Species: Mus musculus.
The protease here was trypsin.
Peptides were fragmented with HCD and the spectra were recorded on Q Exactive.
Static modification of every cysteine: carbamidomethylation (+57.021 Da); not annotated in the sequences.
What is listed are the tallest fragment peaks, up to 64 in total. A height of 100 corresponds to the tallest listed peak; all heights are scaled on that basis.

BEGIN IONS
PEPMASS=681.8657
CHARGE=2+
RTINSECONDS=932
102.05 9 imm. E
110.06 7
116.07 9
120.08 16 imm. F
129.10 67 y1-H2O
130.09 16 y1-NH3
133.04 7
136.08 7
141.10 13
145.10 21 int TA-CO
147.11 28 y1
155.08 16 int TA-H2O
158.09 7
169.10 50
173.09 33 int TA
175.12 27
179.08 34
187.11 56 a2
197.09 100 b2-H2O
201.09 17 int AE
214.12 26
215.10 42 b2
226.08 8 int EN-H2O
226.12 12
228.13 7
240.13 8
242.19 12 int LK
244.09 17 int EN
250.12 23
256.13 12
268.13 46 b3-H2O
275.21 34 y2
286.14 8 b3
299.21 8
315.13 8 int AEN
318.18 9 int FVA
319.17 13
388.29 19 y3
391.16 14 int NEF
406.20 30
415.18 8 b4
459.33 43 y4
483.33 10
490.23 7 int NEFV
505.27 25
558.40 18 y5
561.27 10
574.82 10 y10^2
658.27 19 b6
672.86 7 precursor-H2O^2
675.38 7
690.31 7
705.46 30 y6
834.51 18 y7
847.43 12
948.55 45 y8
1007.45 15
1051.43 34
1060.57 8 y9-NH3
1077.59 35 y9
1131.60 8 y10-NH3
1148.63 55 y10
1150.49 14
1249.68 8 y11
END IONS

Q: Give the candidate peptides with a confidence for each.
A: [Acetyl]-ATAENEFVALKK
Estimated confidence: 85%
Alternatives: something else (confidence 15%)

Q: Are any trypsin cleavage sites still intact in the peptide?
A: Total missed: 1 (after K11).

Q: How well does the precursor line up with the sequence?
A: -1.6 ppm, based on a calculated m/z of 681.8668.

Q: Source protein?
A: Keratin, type II cuticular Hb1 (Krt81, Q9ERE2), residues 202 to 213; number of other genes with the same peptide: 2.

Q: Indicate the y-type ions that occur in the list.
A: y1, y2, y3, y4, y5, y6, y7, y8, y9, y10 and y11.